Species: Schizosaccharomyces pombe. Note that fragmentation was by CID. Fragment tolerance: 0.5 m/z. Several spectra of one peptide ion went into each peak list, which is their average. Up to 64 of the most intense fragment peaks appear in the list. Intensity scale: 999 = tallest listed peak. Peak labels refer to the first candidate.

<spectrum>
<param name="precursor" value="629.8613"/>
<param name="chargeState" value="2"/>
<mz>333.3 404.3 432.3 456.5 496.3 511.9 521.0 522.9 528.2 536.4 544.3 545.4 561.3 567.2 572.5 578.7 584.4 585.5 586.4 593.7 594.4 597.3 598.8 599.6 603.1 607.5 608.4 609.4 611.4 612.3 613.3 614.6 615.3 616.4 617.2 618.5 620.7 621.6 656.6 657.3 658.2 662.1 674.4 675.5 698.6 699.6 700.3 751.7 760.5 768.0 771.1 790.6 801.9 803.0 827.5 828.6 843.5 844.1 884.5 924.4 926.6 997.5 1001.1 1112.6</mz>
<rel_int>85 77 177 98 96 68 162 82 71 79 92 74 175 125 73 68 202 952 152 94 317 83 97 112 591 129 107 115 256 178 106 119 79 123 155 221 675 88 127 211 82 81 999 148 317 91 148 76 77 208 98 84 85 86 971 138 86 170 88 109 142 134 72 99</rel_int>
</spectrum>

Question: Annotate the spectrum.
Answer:
y5	585.5
y6 +I	698.6
y7 +E	827.5
y8 +V	926.6
y9++ +N	521.0
y10++ +F	594.4
b3 +AFN	333.3
b4 +V	432.3
b5 +E	561.3
b6 +I	674.4
b8 +PI	884.5
y9-H2O++	511.9
b5-NH3	544.3
a4	404.3
precursor-H2O++	620.7
y5 isotope	586.4
b6 isotope	675.5
y6 isotope	699.6
y7 isotope	828.6

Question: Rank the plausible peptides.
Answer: AFNVEIPIISR, 0.99